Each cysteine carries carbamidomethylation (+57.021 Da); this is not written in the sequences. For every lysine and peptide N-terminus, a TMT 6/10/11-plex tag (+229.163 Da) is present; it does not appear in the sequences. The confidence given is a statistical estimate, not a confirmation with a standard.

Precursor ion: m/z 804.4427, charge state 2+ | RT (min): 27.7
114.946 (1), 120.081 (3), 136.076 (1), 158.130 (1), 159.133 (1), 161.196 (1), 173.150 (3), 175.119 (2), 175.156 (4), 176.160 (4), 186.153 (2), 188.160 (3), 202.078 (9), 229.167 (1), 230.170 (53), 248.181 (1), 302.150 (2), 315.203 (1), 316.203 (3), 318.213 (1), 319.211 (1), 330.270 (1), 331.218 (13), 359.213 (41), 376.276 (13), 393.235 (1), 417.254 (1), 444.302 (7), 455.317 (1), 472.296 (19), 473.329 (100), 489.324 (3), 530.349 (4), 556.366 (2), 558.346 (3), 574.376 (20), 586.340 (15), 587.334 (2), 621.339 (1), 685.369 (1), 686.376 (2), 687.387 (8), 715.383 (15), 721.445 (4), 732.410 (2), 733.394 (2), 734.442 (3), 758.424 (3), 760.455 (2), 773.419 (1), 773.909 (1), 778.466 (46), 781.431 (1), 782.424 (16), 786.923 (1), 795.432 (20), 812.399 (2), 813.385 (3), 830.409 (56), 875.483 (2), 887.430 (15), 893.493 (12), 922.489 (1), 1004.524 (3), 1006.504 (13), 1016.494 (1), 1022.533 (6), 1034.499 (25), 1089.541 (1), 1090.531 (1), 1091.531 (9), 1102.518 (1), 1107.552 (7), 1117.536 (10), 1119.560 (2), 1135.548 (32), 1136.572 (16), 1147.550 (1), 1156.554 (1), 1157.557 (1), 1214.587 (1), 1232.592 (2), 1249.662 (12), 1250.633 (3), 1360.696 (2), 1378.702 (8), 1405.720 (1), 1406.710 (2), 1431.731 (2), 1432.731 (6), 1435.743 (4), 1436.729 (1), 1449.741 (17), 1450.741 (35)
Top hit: ELNEDGFTPK
Conf.: good
Mods: only the fixed ones
Monoisotopic mass: 1606.8608 Da
Error: +6.2 ppm
Measured neutral mass: 1606.871 Da
Marked peaks: [(120.081, "imm(F)"), (230.170, "intact tag"), (331.218, "a1"), (359.213, "b1"), (376.276, "y1"), (444.302, "a2"), (455.317, "y2-H2O"), (472.296, "b2"), (473.329, "y2"), (556.366, "y3-H2O"), (558.346, "a3"), (574.376, "y3"), (586.340, "b3"), (687.387, "a4"), (715.383, "b4"), (721.445, "y4"), (760.455, "y5-H2O"), (778.466, "y5"), (795.432, "precursor-H2O++"), (812.399, "b5-H2O"), (813.385, "b5-NH3"), (830.409, "b5"), (875.483, "y6-H2O"), (887.430, "b6"), (893.493, "y6"), (1004.524, "y7-H2O"), (1006.504, "a7"), (1016.494, "b7-H2O"), (1022.533, "y7"), (1034.499, "b7"), (1107.552, "a8"), (1117.536, "b8-H2O"), (1119.560, "y8-NH3"), (1135.548, "b8"), (1136.572, "y8"), (1214.587, "b9-H2O"), (1232.592, "b9"), (1249.662, "y9")]

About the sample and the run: The sample was sourced from Chryseobacterium sp. P567. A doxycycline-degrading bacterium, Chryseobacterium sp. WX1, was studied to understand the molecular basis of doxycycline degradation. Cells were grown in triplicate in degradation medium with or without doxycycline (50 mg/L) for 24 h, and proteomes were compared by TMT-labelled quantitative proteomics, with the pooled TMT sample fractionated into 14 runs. Sample conditions: strain: WX1; material: cells; time: 24 h; medium: doxycycline degradation medium. Digested with trypsin. Which instrument and fragmentation? Orbitrap Exploris 480 and HCD.